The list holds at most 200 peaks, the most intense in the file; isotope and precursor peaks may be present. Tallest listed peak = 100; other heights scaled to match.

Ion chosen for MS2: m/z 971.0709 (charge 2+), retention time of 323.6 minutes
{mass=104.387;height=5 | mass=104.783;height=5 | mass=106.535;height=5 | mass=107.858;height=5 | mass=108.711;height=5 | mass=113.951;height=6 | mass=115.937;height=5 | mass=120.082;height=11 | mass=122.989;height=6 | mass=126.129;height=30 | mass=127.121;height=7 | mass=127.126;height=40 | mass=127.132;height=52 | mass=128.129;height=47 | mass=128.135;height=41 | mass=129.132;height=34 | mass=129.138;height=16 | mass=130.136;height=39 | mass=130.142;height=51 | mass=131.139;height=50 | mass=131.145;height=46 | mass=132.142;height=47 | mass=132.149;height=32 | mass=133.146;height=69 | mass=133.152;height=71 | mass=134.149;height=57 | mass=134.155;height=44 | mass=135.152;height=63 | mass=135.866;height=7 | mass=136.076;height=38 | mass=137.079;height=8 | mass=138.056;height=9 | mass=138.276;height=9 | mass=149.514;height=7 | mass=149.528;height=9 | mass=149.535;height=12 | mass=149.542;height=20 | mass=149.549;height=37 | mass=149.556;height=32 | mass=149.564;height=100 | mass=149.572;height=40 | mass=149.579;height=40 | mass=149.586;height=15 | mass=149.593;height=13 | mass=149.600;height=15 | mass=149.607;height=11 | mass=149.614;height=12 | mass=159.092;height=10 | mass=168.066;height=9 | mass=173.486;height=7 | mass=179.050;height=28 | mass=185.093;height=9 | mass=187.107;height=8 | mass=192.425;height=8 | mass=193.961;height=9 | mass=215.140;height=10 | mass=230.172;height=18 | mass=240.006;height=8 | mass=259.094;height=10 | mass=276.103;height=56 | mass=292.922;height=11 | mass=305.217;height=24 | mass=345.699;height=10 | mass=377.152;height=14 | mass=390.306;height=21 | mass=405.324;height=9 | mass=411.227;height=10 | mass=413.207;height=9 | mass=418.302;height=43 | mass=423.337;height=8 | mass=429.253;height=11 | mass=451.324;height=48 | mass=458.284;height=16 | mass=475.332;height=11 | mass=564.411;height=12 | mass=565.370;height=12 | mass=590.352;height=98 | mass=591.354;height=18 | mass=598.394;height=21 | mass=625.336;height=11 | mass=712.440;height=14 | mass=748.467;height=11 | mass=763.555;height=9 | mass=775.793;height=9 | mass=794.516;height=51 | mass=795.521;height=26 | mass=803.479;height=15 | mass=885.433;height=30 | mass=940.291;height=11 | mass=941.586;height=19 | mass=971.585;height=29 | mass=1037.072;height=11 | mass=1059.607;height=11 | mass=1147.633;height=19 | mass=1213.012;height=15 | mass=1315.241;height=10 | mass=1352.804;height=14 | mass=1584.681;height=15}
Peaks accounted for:
451.32  y1 +K[TMTpro]
598.39  y2 +F
794.52  y4 +PV
941.59  y5 +F
418.30  b1 +[TMTpro]-L
590.35  b3 +GD
1147.63  b8
390.31  a1
411.23  int(PLEA)
120.08  F immonium
305.22  cleaved tag
126.13  reporter
127.12  reporter
127.13  reporter
127.13  reporter
128.13  reporter
128.14  reporter
129.13  reporter
129.14  reporter
130.14  reporter
130.14  reporter
131.14  reporter
131.15  reporter
132.14  reporter
132.15  reporter
133.15  reporter
133.15  reporter
134.15  reporter
134.16  reporter
135.15  reporter
591.35  b3 M+1
795.52  y4 M+1
Leading candidate: [TMTpro]-LGDPLEAFPVFK[TMTpro]
Assignment confidence: high, 99%
Next best: none close
Modifications: a TMTpro tag on the N-terminus and a TMTpro tag on K12
Elemental formula: C81[13C]14H147N15[15N]4O23
Calculated mass: 1940.1268 Da
Precursor error: +0.2 ppm
Matched intensity: 55%
Bonds covered: 6 of 11
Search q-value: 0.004
Protein: N-alpha-acetyltransferase 40 (Naa40, Q8VE10)
Position in protein: 35-46
Neutral mass: 1940.127 Da
Order not fixed by the main ion series: G2-D3, P4-A7, P9-V10

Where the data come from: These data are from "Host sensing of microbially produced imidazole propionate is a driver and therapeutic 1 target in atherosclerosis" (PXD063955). Sample origin: Mus musculus. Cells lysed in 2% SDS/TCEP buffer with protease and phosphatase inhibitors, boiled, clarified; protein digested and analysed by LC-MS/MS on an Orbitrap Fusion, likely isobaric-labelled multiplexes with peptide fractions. The proteins were cleaved with trypsin. Recorded with HCD fragmentation (instrument: Orbitrap Fusion).